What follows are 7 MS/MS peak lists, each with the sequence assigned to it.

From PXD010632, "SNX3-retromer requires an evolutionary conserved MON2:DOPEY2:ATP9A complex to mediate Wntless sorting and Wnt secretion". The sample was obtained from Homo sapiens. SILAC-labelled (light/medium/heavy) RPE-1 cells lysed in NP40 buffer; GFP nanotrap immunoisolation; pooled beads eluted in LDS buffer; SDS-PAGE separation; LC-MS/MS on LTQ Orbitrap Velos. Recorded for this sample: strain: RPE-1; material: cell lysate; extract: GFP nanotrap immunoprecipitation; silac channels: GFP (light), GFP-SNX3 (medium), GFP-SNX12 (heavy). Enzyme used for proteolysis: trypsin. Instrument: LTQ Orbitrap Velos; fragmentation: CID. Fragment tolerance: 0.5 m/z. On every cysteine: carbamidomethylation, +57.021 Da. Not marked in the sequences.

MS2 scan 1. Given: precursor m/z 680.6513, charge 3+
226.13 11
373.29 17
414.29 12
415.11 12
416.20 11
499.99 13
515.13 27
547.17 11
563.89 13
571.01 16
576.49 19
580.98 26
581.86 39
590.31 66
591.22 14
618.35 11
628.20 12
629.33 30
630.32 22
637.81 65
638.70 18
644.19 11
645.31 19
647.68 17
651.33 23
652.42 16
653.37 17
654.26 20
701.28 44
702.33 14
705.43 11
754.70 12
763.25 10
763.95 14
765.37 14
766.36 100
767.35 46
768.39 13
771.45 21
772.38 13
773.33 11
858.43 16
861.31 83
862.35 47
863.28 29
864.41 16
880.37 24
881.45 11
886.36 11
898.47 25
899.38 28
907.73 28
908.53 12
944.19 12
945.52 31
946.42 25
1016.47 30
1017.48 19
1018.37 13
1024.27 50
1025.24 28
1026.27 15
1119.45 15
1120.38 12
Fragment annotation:
- 226.13: y2
- 515.13: y4
- 701.28: y6
- 861.31: y7
- 1024.27: y8
- 580.98: y9^2
- 637.81: y10^2
- 651.33: b5
- 766.36: b6
- 880.37: b7
- 1016.47: b8
- 590.31: b9^2
- 763.25: b12^2
- 907.73: b14^2 or y14^2
- 702.33: y6 iso1
- 767.35: b6 iso1
- 862.35: y7 iso1
- 881.45: b7 iso1
- 1017.48: b8 iso1
- 1025.24: y8 iso1
Best hit: LLR[Label:13C(6)15N(4)]EEDNK[Label:13C(6)15N(2)]YCADCEAK[Label:13C(6)15N(2)]
Probability: 99%
Alternatives: none close
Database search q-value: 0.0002
Order taken from the database: L1-E5, A11-D12, C13-E14, A15-K16

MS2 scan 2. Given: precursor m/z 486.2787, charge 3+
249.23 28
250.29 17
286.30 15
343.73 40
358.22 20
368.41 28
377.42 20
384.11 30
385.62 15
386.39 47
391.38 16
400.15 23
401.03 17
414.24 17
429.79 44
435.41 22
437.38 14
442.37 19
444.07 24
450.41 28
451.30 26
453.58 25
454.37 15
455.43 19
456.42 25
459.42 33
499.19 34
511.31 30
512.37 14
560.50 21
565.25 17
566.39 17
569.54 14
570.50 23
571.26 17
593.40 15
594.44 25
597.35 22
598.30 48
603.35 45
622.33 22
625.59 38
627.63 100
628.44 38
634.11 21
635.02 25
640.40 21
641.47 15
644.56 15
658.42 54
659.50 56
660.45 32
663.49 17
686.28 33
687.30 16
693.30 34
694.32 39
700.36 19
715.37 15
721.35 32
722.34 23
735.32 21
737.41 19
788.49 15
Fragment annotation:
- 511.31: y4
- 658.42: y5
- 386.39: y6^2
- 444.07: y7^2
- 700.36: y11^2
- 286.30: b5^2
- 686.28: b6
- 343.73: b6^2
- 400.15: b7^2
- 597.35: b10^2
- 687.30: b6 iso1
Best hit: GK[Label:2H(4)]EHDDIFDK[Label:2H(4)]LK[Label:2H(4)]
Probability: 99%
Alternatives: none close
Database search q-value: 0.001
Order taken from the database: K2-D5, D9-K10, L11-K12

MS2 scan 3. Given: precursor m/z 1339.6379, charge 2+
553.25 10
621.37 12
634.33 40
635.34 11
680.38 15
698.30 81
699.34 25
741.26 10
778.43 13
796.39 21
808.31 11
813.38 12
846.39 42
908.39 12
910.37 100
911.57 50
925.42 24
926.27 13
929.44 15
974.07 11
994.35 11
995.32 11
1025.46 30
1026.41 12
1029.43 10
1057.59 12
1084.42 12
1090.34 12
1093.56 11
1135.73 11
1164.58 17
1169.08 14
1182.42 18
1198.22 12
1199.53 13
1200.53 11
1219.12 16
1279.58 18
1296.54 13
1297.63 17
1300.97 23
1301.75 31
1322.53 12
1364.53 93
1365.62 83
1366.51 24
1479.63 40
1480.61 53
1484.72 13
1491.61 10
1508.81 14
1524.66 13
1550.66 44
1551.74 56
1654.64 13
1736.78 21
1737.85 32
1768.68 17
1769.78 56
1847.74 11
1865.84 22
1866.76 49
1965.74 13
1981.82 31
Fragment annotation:
- 698.30: y6
- 910.37: y8
- 1025.46: y9
- 1364.53: y12
- 1479.63: y13
- 1550.66: y14
- 1736.78: y15
- 1199.53: b11
- 1524.66: b14
- 1768.68: b16
- 680.38: y6-18
- 974.07: y17-18^2
- 796.39: b8-17
- 925.42: b9-17
- 1182.42: b11-17
- 1296.54: b12-18
- 1297.63: b12-17
- 813.38: y7 or b8
- 1847.74: y16-18 or b17-18
- 1865.84: b17 or y16
- 699.34: y6 iso1
- 911.57: y8 iso1
- 926.27: b9-17 iso1
- 1026.41: y9 iso1
- 1200.53: b11 iso1
- 1365.62: y12 iso1
Best hit: VWGNVGTVEWADPIEDPDPEVM[Oxidation]AK[Label:13C(6)15N(2)]
Probability: 90%
Alternatives: none close
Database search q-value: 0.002
Order taken from the database: V1-E9, P13-I14, P17-D18, P19-K24

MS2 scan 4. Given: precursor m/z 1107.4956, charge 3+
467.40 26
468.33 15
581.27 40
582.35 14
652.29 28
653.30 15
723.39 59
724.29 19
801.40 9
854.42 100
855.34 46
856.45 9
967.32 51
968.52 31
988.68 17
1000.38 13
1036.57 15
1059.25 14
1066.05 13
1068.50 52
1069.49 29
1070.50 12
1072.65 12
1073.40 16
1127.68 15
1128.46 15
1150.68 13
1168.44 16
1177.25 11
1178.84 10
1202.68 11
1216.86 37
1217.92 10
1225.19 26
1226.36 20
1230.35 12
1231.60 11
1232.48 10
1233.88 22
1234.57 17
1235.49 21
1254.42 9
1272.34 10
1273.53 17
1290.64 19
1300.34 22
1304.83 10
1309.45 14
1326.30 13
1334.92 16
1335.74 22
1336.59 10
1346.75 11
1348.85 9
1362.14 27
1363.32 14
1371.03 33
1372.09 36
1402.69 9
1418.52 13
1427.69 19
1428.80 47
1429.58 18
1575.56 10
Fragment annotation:
- 581.27: y5
- 652.29: y6
- 723.39: y7
- 854.42: y8
- 967.32: y9
- 1068.50: y10
- 1231.60: y11
- 1402.69: y13
- 1230.35: y23^2
- 988.68: b19^2
- 1233.88: b23^2
- 1334.92: b25^2
- 1371.03: b26^2
- 1427.69: b27^2
- 1036.57: b20-18^2
- 1168.44: b22-18^2
- 1225.19: b23-18^2
- 1290.64: b24-18^2
- 582.35: y5 iso1
- 653.30: y6 iso1
- 724.29: y7 iso1
- 855.34: y8 iso1
- 968.52: y9 iso1
- 1069.49: y10 iso1
- 1232.48: y11 iso1
Best hit: DLDGTCSLHTTASTLDDDGNYTIMAANPQGR[Label:13C(6)15N(4)]
Probability: 90%
Alternatives: none close
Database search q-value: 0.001
Order taken from the database: D1-L8, H9-D18, P28-R31

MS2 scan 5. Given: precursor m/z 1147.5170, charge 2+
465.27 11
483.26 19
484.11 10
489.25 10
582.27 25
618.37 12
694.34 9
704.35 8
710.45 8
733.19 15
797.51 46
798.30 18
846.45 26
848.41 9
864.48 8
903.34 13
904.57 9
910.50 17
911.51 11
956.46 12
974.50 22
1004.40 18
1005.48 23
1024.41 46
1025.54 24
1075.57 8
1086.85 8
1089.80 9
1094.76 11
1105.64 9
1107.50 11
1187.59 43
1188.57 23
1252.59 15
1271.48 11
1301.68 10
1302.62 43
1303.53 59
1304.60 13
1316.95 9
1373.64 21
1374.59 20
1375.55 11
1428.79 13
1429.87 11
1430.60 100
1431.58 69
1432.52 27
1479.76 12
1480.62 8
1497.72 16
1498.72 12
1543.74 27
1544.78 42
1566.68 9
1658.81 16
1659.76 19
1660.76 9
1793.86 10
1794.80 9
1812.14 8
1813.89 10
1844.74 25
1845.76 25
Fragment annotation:
- 483.26: y4
- 582.27: y5
- 710.45: y6
- 797.51: y7
- 910.50: y8
- 1024.41: y9
- 1187.59: y10
- 1302.62: y11
- 1373.64: y12
- 1430.60: y13
- 1543.74: y14
- 1658.81: y15
- 1844.74: y17
- 1004.40: y18^2
- 864.48: b9
- 1107.50: b12
- 1497.72: b15
- 465.27: y4-18
- 489.25: b6-18
- 618.37: b7-18
- 733.19: b8-18
- 846.45: b9-18
- 903.34: b10-18
- 974.50: b11-18
- 1252.59: b13-18
- 1566.68: b16-18
- 1793.86: b18-18
- 911.51: y8 iso1
- 1025.54: y9 iso1
- 1188.57: y10 iso1
- 1374.59: y12 iso1
- 1431.58: y13 iso1
- 1498.72: b15 iso1
- 1659.76: y15 iso1
- 1845.76: y17 iso1
Best hit: TGGAYGEDLGADYNLSQVCDGK[Label:2H(4)]
Probability: 99%
Alternatives: none close
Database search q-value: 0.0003
Order taken from the database: T1-A4, G6-E7, C19-K22

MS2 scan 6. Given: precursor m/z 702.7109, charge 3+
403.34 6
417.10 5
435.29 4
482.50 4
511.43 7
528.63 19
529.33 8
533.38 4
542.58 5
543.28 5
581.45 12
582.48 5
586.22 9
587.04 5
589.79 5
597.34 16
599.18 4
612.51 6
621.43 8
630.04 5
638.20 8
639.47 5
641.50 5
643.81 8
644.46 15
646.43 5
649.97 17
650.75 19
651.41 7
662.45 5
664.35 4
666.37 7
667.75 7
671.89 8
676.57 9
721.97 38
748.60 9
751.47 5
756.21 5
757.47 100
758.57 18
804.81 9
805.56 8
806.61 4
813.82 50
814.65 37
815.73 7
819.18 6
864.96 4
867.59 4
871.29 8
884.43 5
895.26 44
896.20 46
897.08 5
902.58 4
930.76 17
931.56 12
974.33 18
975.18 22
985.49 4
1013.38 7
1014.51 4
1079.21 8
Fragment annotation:
- 639.47: y5
- 805.56: y6
- 586.22: y9^2
- 650.75: y10^2
- 721.97: y12^2
- 757.47: y13^2
- 813.82: y14^2
- 895.26: y15^2
- 597.34: y15^3
- 664.35: b7
- 902.58: y7-18
- 748.60: y13-18^2
- 806.61: y6 iso1
Best hit: ASSAYLAAAEDK[Label:13C(6)15N(2)]DR[Label:13C(6)15N(4)]LELVR[Label:13C(6)15N(4)]
Probability: 99%
Alternatives: none close
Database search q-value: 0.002
Order taken from the database: A1-A4, D11-D13, L15-R19

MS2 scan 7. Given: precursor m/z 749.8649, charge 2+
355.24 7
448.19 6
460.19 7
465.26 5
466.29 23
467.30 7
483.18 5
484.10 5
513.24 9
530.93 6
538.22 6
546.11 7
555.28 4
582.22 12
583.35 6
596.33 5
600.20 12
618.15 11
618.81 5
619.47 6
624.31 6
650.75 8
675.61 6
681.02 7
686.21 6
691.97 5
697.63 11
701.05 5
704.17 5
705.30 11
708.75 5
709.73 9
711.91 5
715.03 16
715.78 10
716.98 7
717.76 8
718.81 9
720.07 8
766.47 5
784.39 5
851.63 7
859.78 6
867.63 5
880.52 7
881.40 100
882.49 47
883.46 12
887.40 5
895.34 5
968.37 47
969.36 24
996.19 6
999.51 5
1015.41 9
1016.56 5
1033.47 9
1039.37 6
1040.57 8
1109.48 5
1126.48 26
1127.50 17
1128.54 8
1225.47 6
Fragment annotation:
- 466.29: y4
- 624.31: y6
- 784.39: y7
- 881.40: y8
- 968.37: y9
- 1039.37: y10
- 1126.48: y11
- 460.19: b5
- 618.15: b7
- 715.03: b8
- 1033.47: b11
- 448.19: y4-18
- 766.47: y7-18
- 1109.48: y11-17
- 355.24: b4-18
- 513.24: b6-18
- 600.20: b7-18
- 1015.41: b11-18
- 467.30: y4 iso1
- 882.49: y8 iso1
- 969.36: y9 iso1
- 1016.56: b11-18 iso1
- 1127.50: y11 iso1
Best hit: GDTVSASPCSAPLAR[Label:13C(6)15N(4)]
Probability: 99%
Alternatives: none close
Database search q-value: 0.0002
Order taken from the database: G1-V4, S10-A11, P12-R15